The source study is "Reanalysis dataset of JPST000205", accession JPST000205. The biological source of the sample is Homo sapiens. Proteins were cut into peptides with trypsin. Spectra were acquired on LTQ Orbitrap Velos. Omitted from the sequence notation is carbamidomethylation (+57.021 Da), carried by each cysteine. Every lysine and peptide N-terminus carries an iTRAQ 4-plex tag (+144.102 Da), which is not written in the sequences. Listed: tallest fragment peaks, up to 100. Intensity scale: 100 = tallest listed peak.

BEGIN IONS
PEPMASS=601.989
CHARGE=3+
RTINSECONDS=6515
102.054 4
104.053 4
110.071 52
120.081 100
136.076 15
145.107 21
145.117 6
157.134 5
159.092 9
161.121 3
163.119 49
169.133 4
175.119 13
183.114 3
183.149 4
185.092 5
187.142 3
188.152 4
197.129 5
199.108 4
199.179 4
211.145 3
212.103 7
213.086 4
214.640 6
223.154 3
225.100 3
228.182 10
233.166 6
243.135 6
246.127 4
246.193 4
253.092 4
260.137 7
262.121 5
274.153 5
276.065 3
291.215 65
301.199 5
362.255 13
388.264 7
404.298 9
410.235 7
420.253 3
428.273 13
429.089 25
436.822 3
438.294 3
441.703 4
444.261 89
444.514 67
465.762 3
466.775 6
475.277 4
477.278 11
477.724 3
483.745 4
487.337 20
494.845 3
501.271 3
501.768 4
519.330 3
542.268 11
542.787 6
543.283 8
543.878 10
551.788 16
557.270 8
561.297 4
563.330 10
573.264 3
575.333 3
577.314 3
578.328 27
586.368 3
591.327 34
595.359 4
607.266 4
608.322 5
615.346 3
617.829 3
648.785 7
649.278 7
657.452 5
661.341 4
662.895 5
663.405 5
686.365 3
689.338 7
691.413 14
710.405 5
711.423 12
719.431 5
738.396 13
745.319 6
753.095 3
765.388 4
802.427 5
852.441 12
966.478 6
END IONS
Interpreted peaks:
m/z 120.081: imm(F)
m/z 444.261: b3
m/z 291.215: y1
m/z 591.327: b4
m/z 578.328: y4
m/z 145.107: cleaved tag
m/z 691.413: y5
m/z 362.255: y2
m/z 738.396: b5
m/z 852.441: b6
m/z 477.278: y3
m/z 563.330: a4
m/z 966.478: b7
m/z 274.153: b1
m/z 710.405: a5
m/z 102.054: imm(E)
m/z 561.297: y4-NH3
Match: EVAFFNNFLTDAK (near certain, 99%)
Mods: only the fixed ones | Monoisotopic mass: 1802.9447 Da | Matched intensity: 41% | Backbone bonds with an ion: 11 of 12 | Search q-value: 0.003 | Organism: Homo sapiens